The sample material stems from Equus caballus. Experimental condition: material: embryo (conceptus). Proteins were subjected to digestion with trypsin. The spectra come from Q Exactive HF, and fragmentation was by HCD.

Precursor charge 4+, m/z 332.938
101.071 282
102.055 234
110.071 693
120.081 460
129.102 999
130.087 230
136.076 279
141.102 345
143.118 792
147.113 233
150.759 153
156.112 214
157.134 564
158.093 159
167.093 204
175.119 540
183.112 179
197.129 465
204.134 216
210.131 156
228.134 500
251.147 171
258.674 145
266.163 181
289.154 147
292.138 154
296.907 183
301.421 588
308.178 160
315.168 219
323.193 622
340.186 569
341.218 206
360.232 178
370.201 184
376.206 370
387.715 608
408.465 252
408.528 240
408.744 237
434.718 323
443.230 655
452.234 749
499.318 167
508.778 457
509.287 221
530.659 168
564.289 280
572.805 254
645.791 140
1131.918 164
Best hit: ALQLEEERK[Carbamidomethyl]R
Confidence in the match: likely
Lower-ranked matches: ALQLEEE[Carbamidomethyl]RKR - long shot
Labelled peaks, taking the likeliest candidate: 452.234 y6(2+); 443.230 y6-H2O(2+); 323.193 y4(2+); 387.715 y5(2+); 157.134 a2; 175.119 y1; 508.778 y7(2+); 101.071 immonium Q; 564.289 y8-NH3(2+); 572.805 y8(2+); 102.055 immonium E; 360.232 y2; 158.093 y1-NH3; 258.674 y3(2+)